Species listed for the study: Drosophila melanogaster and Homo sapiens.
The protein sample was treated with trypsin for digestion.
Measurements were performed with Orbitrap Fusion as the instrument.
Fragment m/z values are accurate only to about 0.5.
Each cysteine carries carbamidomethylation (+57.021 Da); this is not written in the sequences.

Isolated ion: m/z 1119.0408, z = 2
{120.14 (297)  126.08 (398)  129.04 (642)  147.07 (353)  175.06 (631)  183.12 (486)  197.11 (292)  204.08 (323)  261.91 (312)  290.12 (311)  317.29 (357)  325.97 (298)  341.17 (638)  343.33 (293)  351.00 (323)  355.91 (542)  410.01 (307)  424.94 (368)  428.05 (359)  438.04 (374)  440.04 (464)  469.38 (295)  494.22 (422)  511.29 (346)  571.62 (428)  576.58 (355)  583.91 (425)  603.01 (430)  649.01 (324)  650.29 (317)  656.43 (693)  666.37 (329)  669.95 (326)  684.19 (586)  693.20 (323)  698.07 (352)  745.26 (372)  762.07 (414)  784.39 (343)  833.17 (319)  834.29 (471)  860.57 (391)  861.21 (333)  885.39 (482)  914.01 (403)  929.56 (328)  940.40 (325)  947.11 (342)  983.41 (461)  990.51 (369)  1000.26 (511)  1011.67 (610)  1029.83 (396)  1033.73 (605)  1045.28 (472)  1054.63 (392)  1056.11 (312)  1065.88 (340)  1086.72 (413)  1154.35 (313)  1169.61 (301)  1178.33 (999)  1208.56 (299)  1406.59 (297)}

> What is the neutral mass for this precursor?
Take the m/z, subtract 1.00728, multiply what remains by 2, and you get 2236.067 Da.

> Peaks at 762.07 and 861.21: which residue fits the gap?
Observed difference: 99.14. Matching residue: valine (V). Residue mass: 99.07.

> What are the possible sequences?
KLVDEVFNNAMDVLTEEDR - 99%

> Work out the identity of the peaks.
  120.14 imm. F
  175.06 y1
  290.12 y2
  341.17 b3
  438.04 b4-18
  649.01 y5
  684.19 b6
  762.07 y6
  861.21 y7
  1178.33 y10
  1406.59 y12

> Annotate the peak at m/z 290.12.
m/z 290.12 is y2: the last 2 residues (DR), charge 1+.

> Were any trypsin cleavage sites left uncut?
The sequence shows 1: after K1.

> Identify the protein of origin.
RNA helicase (Mtr4, Q9Y134, Drosophila melanogaster), residues 434 to 452.